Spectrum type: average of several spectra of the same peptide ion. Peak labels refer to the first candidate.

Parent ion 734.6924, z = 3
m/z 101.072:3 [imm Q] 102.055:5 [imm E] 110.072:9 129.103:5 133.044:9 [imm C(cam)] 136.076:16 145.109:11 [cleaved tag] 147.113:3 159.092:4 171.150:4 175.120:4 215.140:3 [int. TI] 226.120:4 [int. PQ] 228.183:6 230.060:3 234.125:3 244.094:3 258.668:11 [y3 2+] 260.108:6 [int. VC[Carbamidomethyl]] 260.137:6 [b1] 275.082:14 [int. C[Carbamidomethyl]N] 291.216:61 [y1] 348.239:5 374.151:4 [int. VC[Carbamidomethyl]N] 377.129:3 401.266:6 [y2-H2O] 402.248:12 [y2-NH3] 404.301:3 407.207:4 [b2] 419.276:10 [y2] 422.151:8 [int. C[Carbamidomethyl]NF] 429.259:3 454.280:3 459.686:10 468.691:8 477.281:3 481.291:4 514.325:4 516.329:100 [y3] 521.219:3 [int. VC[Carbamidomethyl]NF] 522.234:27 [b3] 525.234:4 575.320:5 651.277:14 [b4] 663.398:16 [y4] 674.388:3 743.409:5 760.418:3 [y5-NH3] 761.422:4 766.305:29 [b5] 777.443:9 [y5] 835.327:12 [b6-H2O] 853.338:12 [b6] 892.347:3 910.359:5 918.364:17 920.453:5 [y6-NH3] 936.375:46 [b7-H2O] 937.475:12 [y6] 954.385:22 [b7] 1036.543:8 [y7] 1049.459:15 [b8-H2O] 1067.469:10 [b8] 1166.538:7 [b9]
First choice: [iTRAQ4plex]-DFDEDSTIVVC[Carbamidomethyl]NFPQK[iTRAQ4plex]
Confidence: near certain, 99%
Mods: an iTRAQ 4-plex tag on the N-terminus, carbamidomethylation on C11 and an iTRAQ 4-plex tag on K16 | Molecular formula: C91[13C]6H148N22[15N]2O32S | Monoisotopic mass: 2201.0554 Da | Matched intensity: 77% | Bonds covered: 15 of 15 | Order not shown by the fragments: none

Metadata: This sample is of Plasmodium falciparum origin. Fragmentation used: HCD.